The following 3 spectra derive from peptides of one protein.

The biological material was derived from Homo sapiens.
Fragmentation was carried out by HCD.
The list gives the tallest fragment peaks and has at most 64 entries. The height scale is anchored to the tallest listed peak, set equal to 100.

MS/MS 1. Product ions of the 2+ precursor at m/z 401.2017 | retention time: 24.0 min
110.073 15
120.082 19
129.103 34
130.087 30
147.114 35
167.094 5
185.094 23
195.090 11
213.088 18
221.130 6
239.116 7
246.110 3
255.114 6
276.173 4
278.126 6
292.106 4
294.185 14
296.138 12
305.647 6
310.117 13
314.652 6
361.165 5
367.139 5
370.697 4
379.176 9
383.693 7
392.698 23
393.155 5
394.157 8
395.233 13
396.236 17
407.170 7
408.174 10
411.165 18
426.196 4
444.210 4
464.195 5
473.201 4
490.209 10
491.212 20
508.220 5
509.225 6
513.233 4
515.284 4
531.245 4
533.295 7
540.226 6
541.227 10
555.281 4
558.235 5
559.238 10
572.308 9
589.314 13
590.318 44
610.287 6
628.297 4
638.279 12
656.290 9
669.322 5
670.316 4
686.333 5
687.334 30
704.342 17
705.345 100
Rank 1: PDGHTFK
Confidence: 0.98
Peak assignments: 147.114 (y1) | 129.103 (y1-H2O) | 130.087 (y1-NH3) | 185.094 (a2) | 120.082 (imm(F)) | 411.165 (internal DGHT) | 213.088 (b2) | 704.342 (y6) | 110.073 (imm(H)) | 294.185 (y2) | 310.117 (internal DGH) | 589.314 (y5) | 395.233 (y3) | 296.138 (internal GHT) | 490.209 (b5-H2O) | 379.176 (a4) | 407.170 (b4) | 278.126 (internal GHT-H2O) | 686.333 (y6-H2O) | 508.220 (b5) | 276.173 (y2-H2O)

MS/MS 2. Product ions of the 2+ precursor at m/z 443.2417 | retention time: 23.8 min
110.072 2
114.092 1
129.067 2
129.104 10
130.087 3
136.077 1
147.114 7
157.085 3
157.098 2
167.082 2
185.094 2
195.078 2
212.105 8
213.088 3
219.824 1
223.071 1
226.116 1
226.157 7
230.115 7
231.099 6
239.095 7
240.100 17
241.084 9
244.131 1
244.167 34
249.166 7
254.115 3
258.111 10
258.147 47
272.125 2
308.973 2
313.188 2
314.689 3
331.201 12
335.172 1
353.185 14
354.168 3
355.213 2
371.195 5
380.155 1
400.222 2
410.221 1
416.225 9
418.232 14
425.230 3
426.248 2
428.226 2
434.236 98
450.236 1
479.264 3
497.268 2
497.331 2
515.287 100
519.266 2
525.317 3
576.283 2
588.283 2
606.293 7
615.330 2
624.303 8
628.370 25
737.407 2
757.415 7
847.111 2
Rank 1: QELPSSPK
Confidence: 0.99
Peak assignments: 515.287 (y5) | 434.236 (precursor-H2O^2) | 258.147 (y5^2) | 244.167 (y2) | 628.370 (y6) | 240.100 (b2-H2O) | 418.232 (y4) | 353.185 (b3-H2O) | 331.201 (y3) | 258.111 (b2) | 129.104 (y1-H2O) | 241.084 (b2-NH3) | 624.303 (b6-H2O) | 147.114 (y1) | 757.415 (y7) | 230.115 (a2) | 226.157 (y2-H2O) | 371.195 (b3) | 314.689 (y6^2) | 354.168 (b3-NH3) | 130.087 (y1-NH3) | 254.115 (internal PSS-H2O) | 313.188 (y3-H2O) | 185.094 (internal PS) | 167.082 (internal PS-H2O) | 400.222 (y4-H2O) | 272.125 (internal PSS) | 157.098 (internal PS-CO) | 450.236 (b4-H2O)

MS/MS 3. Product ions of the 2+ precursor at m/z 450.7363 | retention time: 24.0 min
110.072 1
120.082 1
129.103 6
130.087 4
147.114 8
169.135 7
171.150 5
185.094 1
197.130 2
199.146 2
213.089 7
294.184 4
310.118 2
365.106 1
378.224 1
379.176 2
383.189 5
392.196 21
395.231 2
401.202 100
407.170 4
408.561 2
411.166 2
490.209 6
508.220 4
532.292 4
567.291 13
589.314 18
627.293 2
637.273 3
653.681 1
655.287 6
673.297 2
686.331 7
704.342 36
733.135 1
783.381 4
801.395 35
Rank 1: VPDGHTFK
Confidence: 0.99
Peak assignments: 401.202 (y7^2) | 704.342 (y6) | 801.395 (y7) | 392.196 (y7-H2O^2) | 589.314 (y5) | 147.114 (y1) | 169.135 (a2) | 213.089 (internal PD) | 686.331 (y6-H2O) | 655.287 (internal PDGHTF) | 129.103 (y1-H2O) | 508.220 (internal PDGHT) | 783.381 (y7-H2O) | 294.184 (y2) | 532.292 (y4) | 130.087 (y1-NH3) | 407.170 (internal PDGH) | 395.231 (y3) | 411.166 (internal DGHT) | 197.130 (b2) | 310.118 (internal DGH) | 185.094 (internal PD-CO) | 120.082 (imm(F)) | 110.072 (imm(H))

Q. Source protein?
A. Centrosomal protein of 76 kDa (CEP76, Q8TAP6).

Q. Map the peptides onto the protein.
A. QELPSSPK (78-85), VPDGHTFK (587-594), PDGHTFK (588-594).

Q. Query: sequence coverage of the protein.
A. 16 of 659 residues, which is 2%.